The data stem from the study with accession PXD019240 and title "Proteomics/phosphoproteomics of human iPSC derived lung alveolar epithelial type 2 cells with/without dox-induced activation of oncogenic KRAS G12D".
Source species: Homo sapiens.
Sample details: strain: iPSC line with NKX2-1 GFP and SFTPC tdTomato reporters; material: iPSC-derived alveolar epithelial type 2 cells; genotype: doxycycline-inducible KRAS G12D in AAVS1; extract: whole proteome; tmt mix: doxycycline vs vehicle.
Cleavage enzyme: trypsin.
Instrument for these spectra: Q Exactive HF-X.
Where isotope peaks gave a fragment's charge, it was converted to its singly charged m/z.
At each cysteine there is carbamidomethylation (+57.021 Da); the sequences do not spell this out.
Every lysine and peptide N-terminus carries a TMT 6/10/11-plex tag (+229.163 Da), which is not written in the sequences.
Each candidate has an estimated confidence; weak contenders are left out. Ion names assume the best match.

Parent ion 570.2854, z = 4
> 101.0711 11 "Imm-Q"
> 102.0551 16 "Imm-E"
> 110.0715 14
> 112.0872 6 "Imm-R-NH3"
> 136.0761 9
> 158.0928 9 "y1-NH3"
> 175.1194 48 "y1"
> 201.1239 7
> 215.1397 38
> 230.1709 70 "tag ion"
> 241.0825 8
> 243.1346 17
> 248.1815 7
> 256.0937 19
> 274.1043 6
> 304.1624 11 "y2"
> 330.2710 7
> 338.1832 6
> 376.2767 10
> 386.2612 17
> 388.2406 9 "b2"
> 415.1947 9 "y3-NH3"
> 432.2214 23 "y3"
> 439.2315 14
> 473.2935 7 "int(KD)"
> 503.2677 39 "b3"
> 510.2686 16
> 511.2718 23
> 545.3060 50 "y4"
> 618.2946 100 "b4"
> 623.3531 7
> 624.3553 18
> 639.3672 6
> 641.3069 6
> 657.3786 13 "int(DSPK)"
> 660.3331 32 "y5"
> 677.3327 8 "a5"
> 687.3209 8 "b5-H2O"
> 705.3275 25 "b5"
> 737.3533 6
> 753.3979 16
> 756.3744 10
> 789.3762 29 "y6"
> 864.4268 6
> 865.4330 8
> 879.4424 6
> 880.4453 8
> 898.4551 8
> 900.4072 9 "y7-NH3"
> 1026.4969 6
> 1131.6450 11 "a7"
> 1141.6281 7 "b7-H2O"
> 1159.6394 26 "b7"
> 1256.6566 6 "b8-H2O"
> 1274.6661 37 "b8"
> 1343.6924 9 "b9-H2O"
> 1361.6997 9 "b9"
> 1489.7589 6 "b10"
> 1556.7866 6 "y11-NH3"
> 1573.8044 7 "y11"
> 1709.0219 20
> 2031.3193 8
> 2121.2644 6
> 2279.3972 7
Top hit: GTDDSPKDSQEDLQER, probability 0.99
Modifications: only the fixed ones
Molecular formula: C87[13C]8H154N24[15N]2O38
Mass error: -0.1 ppm
Explained intensity: 64%
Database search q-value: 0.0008
Measured neutral mass: 2277.112 Da
Stretches of unproven order: G1-T2, P6-K7